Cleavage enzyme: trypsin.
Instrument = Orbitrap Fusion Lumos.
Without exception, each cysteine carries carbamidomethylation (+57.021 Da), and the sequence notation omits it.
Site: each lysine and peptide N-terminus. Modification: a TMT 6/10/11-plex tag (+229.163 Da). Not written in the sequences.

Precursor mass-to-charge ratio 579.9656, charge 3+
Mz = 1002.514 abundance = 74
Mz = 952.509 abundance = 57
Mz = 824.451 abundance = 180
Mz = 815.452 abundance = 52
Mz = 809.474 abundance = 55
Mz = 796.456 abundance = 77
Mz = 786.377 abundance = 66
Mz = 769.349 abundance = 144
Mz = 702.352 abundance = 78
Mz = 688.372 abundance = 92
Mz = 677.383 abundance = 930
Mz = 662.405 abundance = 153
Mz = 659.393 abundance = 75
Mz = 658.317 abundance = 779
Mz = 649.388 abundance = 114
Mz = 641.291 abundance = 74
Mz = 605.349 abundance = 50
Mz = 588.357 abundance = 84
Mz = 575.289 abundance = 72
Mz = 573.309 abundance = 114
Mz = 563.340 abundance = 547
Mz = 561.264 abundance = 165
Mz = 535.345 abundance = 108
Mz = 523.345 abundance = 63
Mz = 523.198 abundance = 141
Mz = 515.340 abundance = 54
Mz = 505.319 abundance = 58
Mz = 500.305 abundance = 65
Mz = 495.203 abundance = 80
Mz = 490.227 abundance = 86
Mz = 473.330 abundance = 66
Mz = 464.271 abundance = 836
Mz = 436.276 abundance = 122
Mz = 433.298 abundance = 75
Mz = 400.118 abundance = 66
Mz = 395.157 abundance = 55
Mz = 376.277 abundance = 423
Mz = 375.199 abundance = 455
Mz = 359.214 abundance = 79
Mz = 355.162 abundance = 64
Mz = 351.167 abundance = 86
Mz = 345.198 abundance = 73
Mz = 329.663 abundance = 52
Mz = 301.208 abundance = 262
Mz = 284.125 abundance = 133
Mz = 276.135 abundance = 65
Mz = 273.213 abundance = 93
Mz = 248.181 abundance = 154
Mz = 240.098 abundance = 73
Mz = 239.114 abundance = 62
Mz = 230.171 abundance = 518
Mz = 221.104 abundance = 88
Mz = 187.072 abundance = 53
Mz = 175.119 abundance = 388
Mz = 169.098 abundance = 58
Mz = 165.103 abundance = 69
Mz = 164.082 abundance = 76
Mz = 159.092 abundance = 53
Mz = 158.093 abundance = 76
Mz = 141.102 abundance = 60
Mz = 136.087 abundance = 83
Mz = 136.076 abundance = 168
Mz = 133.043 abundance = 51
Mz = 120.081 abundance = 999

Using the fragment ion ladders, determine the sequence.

The 3+ precursor at m/z 579.9656 corresponds to a neutral mass of 1736.875 Da.

The y ions, taken from the C-terminus, build up from water plus a proton (19.018):
y1 175.119: +156.101 = R
y3 375.199: +200.080 = a mass that would fit A + E
y4 490.227: +115.028 = D
y5 561.264: +71.037 = A
y6 658.317: +97.053 = P
y7 786.377: +128.060 = Q
MH+ - last y ion: 951.51 = a stretch of undetermined residues

Series: b; read from: N-terminus; start: a proton (1.007):
b1 301.208: +300.201 = A with the terminal +229.16
b2 464.271: +163.063 = Y
b3 563.340: +99.069 = V
b4 677.383: +114.043 = N
b5 824.451: +147.068 = F
b6 952.509: +128.058 = Q

Reading, N- to C-terminus: AYVNFQQPAD{200.080}R (unresolved stretches are given as masses).

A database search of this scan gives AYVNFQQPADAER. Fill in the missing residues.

200.080: AE, 200.080 by calculation
The whole peptide comes to 1736.868 Da, against 1736.875 measured.

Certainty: very strong, 99%
Assigned peaks: 120.081 F immonium, 677.383 b4, 464.271 b2, 658.317 y6, 563.340 b3, 230.171 whole tag, 375.199 y3, 175.119 y1, 301.208 b1, 824.451 b5, 136.076 Y immonium, 561.264 y5, 769.349 y7-NH3, 284.125 internal PAD, 436.276 a2, 649.388 a4, 535.345 a3, 273.213 a1, 490.227 y4, 796.456 a5, 158.093 y1-NH3, 641.291 y6-NH3, 786.377 y7, 276.135 internal FQ, 355.162 internal PADA, 141.102 internal PA-CO, 169.098 internal PA, 952.509 b6, 187.072 internal AD, 329.663 y6(2+)